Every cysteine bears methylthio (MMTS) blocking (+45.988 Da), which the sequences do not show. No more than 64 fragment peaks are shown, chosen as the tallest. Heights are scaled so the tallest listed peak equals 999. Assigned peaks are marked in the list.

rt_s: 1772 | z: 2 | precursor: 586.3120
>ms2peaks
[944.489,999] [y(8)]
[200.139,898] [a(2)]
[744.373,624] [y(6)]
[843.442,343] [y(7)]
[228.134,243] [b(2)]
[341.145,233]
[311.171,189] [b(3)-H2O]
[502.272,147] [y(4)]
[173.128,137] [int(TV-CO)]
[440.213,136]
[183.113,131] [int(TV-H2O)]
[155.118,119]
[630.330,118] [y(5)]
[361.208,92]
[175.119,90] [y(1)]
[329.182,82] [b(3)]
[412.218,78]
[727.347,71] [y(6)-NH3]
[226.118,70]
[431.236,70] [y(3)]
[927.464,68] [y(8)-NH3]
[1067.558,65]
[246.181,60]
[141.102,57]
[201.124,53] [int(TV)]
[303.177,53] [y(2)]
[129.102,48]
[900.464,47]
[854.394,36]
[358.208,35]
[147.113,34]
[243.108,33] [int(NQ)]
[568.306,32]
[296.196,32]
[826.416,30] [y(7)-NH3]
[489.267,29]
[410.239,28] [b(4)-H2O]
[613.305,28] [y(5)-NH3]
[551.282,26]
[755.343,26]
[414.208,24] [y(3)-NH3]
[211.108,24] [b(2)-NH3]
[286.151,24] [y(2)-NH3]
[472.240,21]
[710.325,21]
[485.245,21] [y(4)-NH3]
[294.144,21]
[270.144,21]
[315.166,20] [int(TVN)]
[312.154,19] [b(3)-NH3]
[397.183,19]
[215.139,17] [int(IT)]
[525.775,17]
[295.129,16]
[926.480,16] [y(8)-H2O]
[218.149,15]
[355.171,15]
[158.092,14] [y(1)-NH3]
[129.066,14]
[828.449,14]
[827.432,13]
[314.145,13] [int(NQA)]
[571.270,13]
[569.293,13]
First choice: NITVNQAQQR, 99%
Modified residues: none; Elemental formula: C47H82N18O17; Calculated monoisotopic mass: 1170.6105 Da; Error: -0.9 ppm; Share of listed intensity explained: 76%; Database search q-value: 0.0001

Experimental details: The sample under study is from Marchantia polymorpha. The digesting enzyme was trypsin. Spectra from Orbitrap Exploris 480, fragmentation method HCD.